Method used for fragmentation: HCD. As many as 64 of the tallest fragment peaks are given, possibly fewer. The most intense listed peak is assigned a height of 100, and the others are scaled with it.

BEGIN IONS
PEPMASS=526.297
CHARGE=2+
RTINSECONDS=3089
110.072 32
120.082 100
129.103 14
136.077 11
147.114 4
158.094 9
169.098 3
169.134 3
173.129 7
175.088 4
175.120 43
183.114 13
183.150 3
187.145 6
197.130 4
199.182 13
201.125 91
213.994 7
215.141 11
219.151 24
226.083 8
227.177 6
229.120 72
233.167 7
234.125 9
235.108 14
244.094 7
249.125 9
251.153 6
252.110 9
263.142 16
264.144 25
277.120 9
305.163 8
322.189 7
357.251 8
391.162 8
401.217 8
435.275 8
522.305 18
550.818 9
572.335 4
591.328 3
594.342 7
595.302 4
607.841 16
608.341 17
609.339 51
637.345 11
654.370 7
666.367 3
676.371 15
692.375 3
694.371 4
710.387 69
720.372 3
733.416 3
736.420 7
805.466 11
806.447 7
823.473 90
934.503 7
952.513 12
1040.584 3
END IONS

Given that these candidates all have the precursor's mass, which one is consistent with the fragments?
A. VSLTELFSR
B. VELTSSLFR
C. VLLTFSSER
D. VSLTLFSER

Option B, VELTSSLFR. Tally of matched b and y ions: 3 for A, 9 for B, 2 for C and 2 for D.

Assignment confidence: high
Marked peaks: y1 = 175.12, y2 = 322.19, y3 = 435.28, y4 = 522.31, y5 = 609.34, y6 = 710.39, y7 = 823.47, y8 = 952.51, b2 = 229.12, y1-NH3 = 158.09, y2-NH3 = 305.16, y5-H2O = 591.33, y6-H2O = 692.38, y7-H2O = 805.47, y7-NH3 = 806.45, y8-H2O = 934.50, a2 = 201.13, int(LT-CO) = 187.15, int(LT-H2O) = 197.13, int(LT) = 215.14, imm. F = 120.08